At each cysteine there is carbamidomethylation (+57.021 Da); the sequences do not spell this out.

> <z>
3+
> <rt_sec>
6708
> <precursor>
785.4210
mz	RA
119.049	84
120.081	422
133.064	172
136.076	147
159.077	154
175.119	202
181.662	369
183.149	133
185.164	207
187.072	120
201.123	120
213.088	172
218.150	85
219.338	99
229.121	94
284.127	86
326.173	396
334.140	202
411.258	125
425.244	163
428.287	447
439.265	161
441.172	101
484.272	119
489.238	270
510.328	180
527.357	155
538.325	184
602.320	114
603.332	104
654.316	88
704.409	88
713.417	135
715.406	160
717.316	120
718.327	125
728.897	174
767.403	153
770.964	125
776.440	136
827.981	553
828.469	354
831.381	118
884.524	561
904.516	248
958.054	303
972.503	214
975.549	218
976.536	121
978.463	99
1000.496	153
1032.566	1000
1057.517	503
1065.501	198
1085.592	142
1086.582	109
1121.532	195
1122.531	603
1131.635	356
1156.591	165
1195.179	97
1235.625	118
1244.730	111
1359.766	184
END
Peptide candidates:
#1 LVGDVPIYDIIVGN[Deamidated]GDGEVPLAK 0.85
Chemical formula: C107H172N24O35; Calculated mass: 2353.2417 Da; Backbone bonds with an ion: 10 of 22; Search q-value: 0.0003; Species: Mycobacterium tuberculosis; Measured neutral mass: 2353.241 Da; Residues the ladder does not order: L1-V5, P6-D9, N14-D16, G17-E18, P20-L21, A22-K23
Assigned peaks: immonium Y 136.08, a(2) 185.16, y(2)-NH3 201.12, y(2) 218.15, internal EVP 326.17, y(4)-NH3 411.26, y(4) 428.29, b(5) 484.27, internal PIYD 489.24, y(5)-NH3 510.33, y(5) 527.36, internal PIYDI 602.32, y(7) 713.42, internal PIYDII 715.41, b(9) 972.50, y(19)-H2O++ 976.54, y(10) 1000.50, y(11) 1057.52, b(10) 1085.59, y(12) 1156.59

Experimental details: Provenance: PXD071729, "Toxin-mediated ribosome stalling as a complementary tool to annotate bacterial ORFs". The sample derives from Mycobacterium tuberculosis H37Rv. Proteolysis: trypsin. The data come from Orbitrap Eclipse.